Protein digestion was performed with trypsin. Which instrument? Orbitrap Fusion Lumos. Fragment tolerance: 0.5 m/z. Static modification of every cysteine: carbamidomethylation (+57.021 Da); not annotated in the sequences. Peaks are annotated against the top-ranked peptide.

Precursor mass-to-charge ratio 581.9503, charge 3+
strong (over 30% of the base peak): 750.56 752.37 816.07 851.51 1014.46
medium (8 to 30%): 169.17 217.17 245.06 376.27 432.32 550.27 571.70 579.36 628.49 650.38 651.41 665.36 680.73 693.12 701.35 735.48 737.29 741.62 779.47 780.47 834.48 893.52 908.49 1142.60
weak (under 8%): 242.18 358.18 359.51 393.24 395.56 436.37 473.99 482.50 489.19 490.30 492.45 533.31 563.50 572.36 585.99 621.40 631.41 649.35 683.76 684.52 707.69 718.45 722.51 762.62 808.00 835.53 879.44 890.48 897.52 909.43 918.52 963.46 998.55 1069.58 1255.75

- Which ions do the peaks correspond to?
  436.37 [y3 +FNR], 550.27 [y4 +N], 665.36 [y5 +D], 752.37 [y6 +S], 851.51 [y7 +V], 1014.46 [y8 +Y], 1142.60 [y9 +K], 571.70 [y9 2+], 1255.75 [y10 +L], 628.49 [y10 2+], 693.12 [y11 2+ +E], 750.56 [y12 2+ +D], 816.07 [y13 2+ +M], 245.06 [b2 +IM], 489.19 [b4 +DE], 893.52 [b7 +LKY], 533.31 [y4-NH3], 741.62 [y12-H2O 2+], 217.17 [a2]

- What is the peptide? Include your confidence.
  IMDELKYVSDNFNR (firm)

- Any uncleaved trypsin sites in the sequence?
  The missed-cleavage count is 1, with no cut after K6.

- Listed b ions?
  b2, b4 and b7.

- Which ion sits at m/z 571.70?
  Identity of m/z 571.70: y9 2+ - the last 9 residues (KYVSDNFNR), charge 2+.